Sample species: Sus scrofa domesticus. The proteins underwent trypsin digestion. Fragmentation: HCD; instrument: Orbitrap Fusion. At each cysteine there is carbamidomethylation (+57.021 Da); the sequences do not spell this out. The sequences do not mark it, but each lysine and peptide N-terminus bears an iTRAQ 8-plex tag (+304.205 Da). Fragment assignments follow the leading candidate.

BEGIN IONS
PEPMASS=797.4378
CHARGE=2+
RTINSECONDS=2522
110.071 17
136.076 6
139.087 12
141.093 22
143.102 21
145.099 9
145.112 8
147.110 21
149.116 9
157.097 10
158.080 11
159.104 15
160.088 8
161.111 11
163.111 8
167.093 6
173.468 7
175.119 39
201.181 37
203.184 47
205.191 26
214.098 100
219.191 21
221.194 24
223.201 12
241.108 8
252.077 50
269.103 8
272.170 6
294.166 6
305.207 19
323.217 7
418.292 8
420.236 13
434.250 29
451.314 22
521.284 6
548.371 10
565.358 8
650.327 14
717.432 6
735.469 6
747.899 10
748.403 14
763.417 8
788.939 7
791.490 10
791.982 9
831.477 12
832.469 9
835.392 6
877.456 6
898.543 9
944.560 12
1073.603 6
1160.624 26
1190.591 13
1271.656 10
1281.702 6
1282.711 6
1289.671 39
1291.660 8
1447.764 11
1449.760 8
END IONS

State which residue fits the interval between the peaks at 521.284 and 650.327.
Gap of 129.043 observed, consistent with residue mass 129.043 for glutamate (E).

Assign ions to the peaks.
| m/z | ion |
|---|---|
| 175.12 | y(1) |
| 717.43 | y(6) |
| 831.48 | y(7) |
| 944.56 | y(8) |
| 1073.60 | y(9) |
| 1160.62 | y(10) |
| 434.25 | b(1) |
| 521.28 | b(2) |
| 650.33 | b(3) |
| 763.42 | b(4) |
| 877.46 | b(5) |
| 788.94 | p-NH3 2+ |

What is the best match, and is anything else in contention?
ESEINTTLQVR
Confidence: almost certain, 99%

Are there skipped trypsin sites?
No missed cleavages.

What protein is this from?
Calcium uptake protein 2, mitochondrial (MICU2, A0A287AZY0), residues 223 to 233 (other genes whose proteins hold it: 11).

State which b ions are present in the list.
b1, b2, b3, b4 and b5.